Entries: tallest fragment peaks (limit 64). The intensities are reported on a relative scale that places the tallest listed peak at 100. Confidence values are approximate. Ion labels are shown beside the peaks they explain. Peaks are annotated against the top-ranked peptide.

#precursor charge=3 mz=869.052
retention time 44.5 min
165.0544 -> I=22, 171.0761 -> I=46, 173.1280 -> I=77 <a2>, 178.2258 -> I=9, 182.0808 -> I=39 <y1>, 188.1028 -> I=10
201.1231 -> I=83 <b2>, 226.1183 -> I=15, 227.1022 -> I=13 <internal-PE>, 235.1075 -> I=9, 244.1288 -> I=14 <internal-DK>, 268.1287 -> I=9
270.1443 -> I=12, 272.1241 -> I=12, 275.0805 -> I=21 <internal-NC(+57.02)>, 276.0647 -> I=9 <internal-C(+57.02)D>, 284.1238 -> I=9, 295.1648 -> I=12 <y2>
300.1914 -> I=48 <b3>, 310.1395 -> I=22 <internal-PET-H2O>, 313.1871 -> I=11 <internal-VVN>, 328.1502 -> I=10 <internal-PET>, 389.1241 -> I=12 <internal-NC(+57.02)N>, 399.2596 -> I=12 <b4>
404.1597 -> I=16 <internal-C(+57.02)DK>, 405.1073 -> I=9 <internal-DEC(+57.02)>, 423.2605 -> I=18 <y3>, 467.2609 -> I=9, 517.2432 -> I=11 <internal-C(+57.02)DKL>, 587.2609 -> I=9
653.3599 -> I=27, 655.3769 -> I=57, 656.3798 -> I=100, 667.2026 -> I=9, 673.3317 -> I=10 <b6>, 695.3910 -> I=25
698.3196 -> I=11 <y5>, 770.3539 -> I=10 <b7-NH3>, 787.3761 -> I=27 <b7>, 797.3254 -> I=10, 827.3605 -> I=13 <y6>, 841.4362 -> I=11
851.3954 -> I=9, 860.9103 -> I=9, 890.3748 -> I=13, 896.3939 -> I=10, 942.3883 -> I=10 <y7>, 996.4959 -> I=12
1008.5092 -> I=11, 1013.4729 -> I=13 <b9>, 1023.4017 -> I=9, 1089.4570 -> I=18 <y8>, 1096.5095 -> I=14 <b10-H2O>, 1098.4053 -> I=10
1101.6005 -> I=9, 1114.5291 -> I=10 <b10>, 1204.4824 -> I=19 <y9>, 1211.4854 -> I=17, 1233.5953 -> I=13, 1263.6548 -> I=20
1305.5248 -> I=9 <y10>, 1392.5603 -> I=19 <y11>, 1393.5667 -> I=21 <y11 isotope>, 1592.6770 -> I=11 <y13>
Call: TVVVNC(+57.02)NPETVSTDFDEC(+57.02)DKLY - 99%
Modifications: carbamidomethylation on C6 and carbamidomethylation on C18
Cleavages seen: 17 of 21
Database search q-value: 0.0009
Protein match: Carbamoyl-phosphate synthase [ammonia], mitochondrial (CPS1, P31327)
Position in protein: 1010-1031
Protein's organism: Homo sapiens
Measured neutral mass: 2604.134 Da
Termini: one end was not made by the enzyme

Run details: Organism(s): Homo sapiens. Cleaved with trypsin. MS/MS on Orbitrap Fusion Lumos, fragmentation by HCD.